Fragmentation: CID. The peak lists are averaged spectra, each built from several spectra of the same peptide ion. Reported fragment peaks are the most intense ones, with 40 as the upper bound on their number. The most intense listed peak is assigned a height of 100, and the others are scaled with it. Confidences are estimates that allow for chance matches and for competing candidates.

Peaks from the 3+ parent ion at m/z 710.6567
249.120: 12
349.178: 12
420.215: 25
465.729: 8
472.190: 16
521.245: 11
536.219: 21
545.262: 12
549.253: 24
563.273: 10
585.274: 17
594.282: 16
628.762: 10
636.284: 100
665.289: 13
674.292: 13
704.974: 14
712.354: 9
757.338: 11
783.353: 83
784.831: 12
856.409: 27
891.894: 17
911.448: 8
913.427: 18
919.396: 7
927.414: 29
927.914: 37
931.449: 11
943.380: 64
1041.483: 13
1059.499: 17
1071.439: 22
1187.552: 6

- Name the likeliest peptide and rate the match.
  EFASKPDVGQQC[Carbamidomethyl]FSEASSR - 99%

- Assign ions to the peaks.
  a2 249.12
y3 349.18
y4 420.22
y8++ 472.19
b10-H2O++ 521.25
y9++ 536.22
b5-H2O 545.26
y5 549.25
b5 563.27
b11-H2O++ 585.27
b11++ 594.28
y11++ 628.76
y6 636.28
b12-H2O++ 665.29
b12++ 674.29
p-NH3+++ 704.97
b7-H2O 757.34
y7 783.35
b8-H2O 856.41
y16++ 891.89
b9-H2O 913.43
y17++ 927.41
y17++ isotope 927.91
b9 931.45
y8 943.38
b10-H2O 1041.48
b10 1059.50
y9 1071.44
b11 1187.55